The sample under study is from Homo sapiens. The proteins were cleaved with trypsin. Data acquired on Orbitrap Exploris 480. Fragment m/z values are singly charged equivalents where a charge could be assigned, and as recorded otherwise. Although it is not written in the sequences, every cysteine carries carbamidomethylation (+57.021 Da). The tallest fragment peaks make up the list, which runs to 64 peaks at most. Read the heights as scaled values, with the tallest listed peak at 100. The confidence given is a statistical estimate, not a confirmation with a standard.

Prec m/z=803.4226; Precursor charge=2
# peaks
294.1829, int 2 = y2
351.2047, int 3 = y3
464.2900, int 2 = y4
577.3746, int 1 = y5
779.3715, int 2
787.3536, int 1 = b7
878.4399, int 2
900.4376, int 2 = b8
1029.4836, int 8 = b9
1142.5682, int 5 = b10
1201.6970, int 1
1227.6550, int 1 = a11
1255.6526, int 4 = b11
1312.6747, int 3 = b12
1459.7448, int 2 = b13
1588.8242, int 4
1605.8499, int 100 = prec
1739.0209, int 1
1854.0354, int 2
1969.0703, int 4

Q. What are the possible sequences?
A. {"RNAAENMLEILGFK": "99%"}

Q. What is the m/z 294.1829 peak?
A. Assignment for m/z 294.1829: y2, i.e. the last 2 residues (FK), charge 1+.